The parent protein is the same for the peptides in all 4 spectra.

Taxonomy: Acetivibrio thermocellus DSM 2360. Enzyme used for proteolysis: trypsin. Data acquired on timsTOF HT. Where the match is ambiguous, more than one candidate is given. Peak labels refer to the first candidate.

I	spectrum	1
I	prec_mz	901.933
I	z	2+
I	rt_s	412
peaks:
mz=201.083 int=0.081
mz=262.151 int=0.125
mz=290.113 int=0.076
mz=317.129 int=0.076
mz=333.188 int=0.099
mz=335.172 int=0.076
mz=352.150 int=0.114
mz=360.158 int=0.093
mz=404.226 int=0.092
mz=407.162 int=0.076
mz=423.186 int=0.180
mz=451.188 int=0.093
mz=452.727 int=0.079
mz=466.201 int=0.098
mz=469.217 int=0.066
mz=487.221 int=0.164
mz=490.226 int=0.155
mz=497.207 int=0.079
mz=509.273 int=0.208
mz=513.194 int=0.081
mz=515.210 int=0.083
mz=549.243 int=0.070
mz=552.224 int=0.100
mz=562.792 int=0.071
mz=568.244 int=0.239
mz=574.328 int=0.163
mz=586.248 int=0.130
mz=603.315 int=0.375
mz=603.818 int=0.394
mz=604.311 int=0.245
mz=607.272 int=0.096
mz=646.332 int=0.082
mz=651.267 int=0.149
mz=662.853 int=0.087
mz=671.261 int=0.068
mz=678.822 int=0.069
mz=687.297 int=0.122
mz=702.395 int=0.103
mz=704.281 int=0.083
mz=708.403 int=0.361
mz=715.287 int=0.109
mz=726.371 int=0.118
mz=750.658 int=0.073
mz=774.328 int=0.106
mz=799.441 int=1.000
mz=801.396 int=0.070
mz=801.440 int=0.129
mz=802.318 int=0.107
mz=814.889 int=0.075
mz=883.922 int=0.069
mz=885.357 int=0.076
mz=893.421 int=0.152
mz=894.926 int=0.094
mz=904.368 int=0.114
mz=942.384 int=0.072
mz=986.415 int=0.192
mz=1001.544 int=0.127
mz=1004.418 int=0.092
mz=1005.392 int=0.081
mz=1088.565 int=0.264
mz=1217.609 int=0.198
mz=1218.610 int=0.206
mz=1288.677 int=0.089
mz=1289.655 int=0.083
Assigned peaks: 262.151 y2, 333.188 y3, 352.150 b3, 404.226 y4, 423.186 internal-STYA, 487.221 a4, 497.207 b4-H2O, 515.210 b4, 568.244 b5-H2O, 574.328 y6, 586.248 b5, 687.297 a6, 702.395 y7, 715.287 b6, 726.371 y14^2+, 774.328 a7, 799.441 y8, 802.318 b7, 885.357 b8-H2O, 893.421 precursor-NH3^2+, 986.415 b9-H2O, 1001.544 y10, 1004.418 b9, 1088.565 y11, 1217.609 y12, 1218.610 y12 iso1
Peptide: YSTYAESTTPQGIAASR
Certainty: confident

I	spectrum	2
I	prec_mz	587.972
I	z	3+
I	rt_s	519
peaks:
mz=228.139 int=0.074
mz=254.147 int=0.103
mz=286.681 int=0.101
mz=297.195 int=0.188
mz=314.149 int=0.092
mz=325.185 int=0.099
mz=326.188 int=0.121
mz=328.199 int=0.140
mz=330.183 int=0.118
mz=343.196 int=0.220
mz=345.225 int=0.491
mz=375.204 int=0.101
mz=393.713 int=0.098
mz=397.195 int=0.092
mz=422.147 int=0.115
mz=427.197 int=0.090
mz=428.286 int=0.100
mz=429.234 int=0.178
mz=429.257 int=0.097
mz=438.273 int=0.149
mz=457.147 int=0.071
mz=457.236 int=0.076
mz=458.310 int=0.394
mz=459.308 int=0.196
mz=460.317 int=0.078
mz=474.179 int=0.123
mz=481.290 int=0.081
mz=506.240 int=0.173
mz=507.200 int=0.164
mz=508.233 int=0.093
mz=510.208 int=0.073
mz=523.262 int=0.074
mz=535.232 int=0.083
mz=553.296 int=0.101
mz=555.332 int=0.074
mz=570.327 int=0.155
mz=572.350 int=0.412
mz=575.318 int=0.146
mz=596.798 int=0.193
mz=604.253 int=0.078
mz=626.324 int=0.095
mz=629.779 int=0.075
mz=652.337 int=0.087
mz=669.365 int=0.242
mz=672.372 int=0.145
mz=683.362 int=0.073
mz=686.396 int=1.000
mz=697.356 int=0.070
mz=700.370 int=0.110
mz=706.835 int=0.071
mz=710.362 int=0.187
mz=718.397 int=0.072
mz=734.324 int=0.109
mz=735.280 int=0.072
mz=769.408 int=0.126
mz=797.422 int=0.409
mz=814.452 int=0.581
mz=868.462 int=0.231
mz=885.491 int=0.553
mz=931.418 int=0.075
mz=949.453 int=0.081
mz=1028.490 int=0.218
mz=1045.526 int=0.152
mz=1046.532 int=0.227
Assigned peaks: 286.681 y5^2+, 325.185 b4-H2O, 328.199 y3-NH3, 343.196 b4, 345.225 y3, 375.204 internal-LNF, 422.147 internal-NFC[Carbamidomethyl], 438.273 b5-H2O, 458.310 y4, 474.179 internal-C[Carbamidomethyl]AQN, 507.200 internal-FC[Carbamidomethyl]AQ, 523.262 y9^2+, 535.232 internal-LNFC[Carbamidomethyl], 553.296 b6-NH3, 555.332 y5-NH3, 570.327 b6, 572.350 y5, 596.798 y10^2+, 669.365 y6-NH3, 686.396 y6, 700.370 b7-NH3, 710.362 y12^2+, 797.422 y7-NH3, 814.452 y7, 868.462 y8-NH3, 885.491 y8, 1028.490 y9-NH3, 1045.526 y9
Peptide: AASILNFC[Carbamidomethyl]AQNNIAVR
Certainty: confident

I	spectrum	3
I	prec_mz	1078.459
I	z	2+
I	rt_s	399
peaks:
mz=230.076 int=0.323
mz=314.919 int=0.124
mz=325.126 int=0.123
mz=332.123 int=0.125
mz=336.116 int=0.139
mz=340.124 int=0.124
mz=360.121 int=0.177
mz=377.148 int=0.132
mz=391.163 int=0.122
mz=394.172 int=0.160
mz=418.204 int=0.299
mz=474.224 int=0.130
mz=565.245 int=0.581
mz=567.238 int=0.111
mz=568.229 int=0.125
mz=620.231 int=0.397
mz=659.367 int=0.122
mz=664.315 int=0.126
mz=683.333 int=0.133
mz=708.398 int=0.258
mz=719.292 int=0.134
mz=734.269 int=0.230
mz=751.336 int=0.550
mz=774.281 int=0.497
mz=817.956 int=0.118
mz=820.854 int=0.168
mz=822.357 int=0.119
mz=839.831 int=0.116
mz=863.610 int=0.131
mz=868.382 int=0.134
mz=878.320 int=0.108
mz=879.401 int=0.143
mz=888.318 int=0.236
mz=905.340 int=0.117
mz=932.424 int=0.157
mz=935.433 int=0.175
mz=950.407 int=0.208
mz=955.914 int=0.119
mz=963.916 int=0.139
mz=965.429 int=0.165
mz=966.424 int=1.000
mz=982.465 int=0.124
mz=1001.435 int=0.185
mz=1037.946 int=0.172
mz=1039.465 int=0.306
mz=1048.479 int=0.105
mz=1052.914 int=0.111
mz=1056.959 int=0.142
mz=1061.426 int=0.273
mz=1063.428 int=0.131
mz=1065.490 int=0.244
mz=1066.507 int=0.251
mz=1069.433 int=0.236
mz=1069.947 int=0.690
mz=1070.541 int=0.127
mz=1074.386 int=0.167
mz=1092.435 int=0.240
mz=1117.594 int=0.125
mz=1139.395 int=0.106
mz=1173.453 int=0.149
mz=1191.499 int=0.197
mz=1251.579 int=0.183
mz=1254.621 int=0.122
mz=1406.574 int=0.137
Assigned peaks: 230.076 b2, 360.121 b3-NH3, 377.148 b3, 391.163 internal-FQD, 418.204 y3, 565.245 y4, 620.231 b5, 664.315 y5, 734.269 b6, 751.336 y6, 774.281 b7-NH3, 879.401 y7, 888.318 b8-NH3, 905.340 b8, 963.916 y16^2+, 966.424 y8, 1048.479 y9-NH3, 1065.490 y9, 1069.433 precursor-H2O^2+, 1069.947 precursor-NH3^2+, 1074.386 b9-NH3, 1173.453 b10-NH3, 1251.579 y10
Peptide: DNFQDNGNWVSQSVM[Oxidation]DQR
Certainty: confident

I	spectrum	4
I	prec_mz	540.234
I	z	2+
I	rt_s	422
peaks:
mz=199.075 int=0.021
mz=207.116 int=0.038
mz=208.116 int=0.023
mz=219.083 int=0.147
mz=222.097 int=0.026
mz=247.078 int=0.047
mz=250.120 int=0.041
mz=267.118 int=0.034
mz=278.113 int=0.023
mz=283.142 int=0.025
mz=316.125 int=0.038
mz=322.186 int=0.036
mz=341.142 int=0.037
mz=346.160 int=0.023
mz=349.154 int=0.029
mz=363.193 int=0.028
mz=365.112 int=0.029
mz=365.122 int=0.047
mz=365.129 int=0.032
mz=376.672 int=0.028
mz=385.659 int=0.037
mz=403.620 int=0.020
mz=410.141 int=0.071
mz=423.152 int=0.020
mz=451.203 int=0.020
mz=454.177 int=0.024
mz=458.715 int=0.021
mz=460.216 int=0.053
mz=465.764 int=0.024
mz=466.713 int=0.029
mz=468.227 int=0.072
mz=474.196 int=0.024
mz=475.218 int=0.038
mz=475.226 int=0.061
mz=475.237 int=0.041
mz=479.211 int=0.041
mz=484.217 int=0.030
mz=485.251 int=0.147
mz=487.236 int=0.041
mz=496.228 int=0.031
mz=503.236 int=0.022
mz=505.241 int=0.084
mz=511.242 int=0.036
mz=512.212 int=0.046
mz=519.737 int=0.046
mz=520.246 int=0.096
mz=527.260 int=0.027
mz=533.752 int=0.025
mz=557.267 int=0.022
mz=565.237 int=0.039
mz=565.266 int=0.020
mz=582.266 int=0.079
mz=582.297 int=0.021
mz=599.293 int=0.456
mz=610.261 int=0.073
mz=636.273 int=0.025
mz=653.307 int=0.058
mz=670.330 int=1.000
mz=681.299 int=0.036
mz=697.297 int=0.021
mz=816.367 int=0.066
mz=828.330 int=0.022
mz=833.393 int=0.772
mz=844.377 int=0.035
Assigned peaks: 219.083 a2, 247.078 b2, 250.120 internal-NY-CO, 278.113 internal-NY, 322.186 y2, 410.141 b3, 468.227 y3-NH3, 485.251 y3, 512.212 internal-YANY, 582.266 y4-NH3, 599.293 y4, 653.307 y5-NH3, 670.330 y5, 816.367 y6-NH3, 833.393 y6
Peptide: DMYANYFR
Certainty: confident

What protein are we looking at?
Beta-xylanase (Cthe_0912, A3DDW7).

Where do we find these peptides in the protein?
DMYANYFR (197-204), AASILNFCAQNNIAVR (259-274), DNFQDNGNWVSQSVMDQR (291-308), YSTYAESTTPQGIAASR (929-945).

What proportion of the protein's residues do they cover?
Residue count: 59 covered of 1077 total (5%).